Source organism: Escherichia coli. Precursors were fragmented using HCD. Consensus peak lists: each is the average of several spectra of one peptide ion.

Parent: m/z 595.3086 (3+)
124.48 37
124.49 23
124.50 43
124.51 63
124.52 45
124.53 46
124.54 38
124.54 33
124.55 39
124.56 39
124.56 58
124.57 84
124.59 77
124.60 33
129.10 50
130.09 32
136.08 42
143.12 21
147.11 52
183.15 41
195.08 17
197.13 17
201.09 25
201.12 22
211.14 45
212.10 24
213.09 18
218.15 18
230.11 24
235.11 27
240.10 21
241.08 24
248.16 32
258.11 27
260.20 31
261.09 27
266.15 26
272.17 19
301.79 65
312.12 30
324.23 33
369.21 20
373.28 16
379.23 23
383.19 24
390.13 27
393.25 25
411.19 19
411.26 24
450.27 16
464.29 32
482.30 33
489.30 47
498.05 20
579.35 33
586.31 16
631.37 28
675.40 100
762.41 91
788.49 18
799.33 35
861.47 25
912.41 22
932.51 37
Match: EFAETGVDFISVGALTK
Confidence in the match: 0.90
PTMs: none
Chemical formula: C81H126N18O27
Intensity explained: 15%
Bond coverage: 5 of 16
Protein: Nicotinate-nucleotide pyrophosphorylase [carboxylating] (nadC, P30011)
Location: 269-285
Organism: Escherichia coli
Peak labels:
124.48 37 none
124.49 23 none
124.50 43 none
124.51 63 none
124.52 45 none
124.53 46 none
124.54 38 none
124.54 33 none
124.55 39 none
124.56 39 none
124.56 58 none
124.57 84 none
124.59 77 none
124.60 33 none
129.10 50 y1-H2O
130.09 32 y1-NH3
136.08 42 none
143.12 21 none
147.11 52 y1
183.15 41 none
195.08 17 none
197.13 17 none
201.09 25 none
201.12 22 none
211.14 45 none
212.10 24 none
213.09 18 none
218.15 18 none
230.11 24 none
235.11 27 none
240.10 21 none
241.08 24 none
248.16 32 y2
258.11 27 none
260.20 31 none
261.09 27 none
266.15 26 none
272.17 19 none
301.79 65 none
312.12 30 none
324.23 33 none
369.21 20 none
373.28 16 none
379.23 23 none
383.19 24 none
390.13 27 none
393.25 25 none
411.19 19 none
411.26 24 none
450.27 16 none
464.29 32 none
482.30 33 none
489.30 47 y5
498.05 20 none
579.35 33 none
586.31 16 none
631.37 28 none
675.40 100 y7
762.41 91 none
788.49 18 y8
799.33 35 none
861.47 25 none
912.41 22 none
932.51 37 none